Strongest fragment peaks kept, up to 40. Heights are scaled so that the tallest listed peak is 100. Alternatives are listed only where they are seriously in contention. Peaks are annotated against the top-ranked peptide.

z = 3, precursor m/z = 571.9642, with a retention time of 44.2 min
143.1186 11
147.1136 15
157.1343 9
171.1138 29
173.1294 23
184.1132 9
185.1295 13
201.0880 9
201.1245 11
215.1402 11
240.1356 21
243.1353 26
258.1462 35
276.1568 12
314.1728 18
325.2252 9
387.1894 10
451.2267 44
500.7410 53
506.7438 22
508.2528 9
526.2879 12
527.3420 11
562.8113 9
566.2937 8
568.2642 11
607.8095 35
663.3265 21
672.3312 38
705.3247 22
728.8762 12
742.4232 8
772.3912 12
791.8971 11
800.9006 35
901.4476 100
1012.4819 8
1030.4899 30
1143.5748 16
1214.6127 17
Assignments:
- y7, 901.4476
- y7 2+, 451.2267
- y11 2+, 672.3312
- y14 2+, 800.9006
- y10 2+, 607.8095
- b3, 258.1462
- y8, 1030.4899
- b2, 171.1138
- internal LE, 243.1353
- internal SL-CO, 173.1294
- y8-H2O 2+, 506.7438
- y5, 705.3247
- y11-H2O 2+, 663.3265
- b3-H2O, 240.1356
- internal LEA, 314.1728
- y10, 1214.6127
- y9, 1143.5748
- y1, 147.1136
- internal AL, 185.1295
- y13 2+, 772.3912
- y2, 276.1568
- y12 2+, 728.8762
- y14-H2O 2+, 791.8971
- y4, 568.2642
- a2, 143.1186
- internal SL, 201.1245
- internal LE-CO, 215.1402
- y3-H2O, 387.1894
- internal EA, 201.0880
- internal AL-CO, 157.1343
- prec-NH3 3+, 566.2937
- y8-H2O, 1012.4819
Candidate peptides:
1. LGSLEALEPVHYEEK (0.99)
Formula: C77H120N18O26 | Calculated monoisotopic mass: 1712.8621 Da | Precursor mass error: +5.0 ppm | Share of listed intensity explained: 85% | Bond coverage: 12 of 14 | Protein match: Amine oxidase [flavin-containing] B (MAOB, P27338) | Observed mass: 1712.871 Da | Residues whose order the peaks leave open: P9-V10, Y12-E13

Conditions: Sample source (organism): Homo sapiens. Recorded for this sample: clinical group: histologically normal; time: adult; material: liver; extract: basic reversed-phase peptide fractionation; method: basic reversed-phase fractionation, LTQ Orbitrap Velos; fraction: 02. Precursor fragmentation: HCD.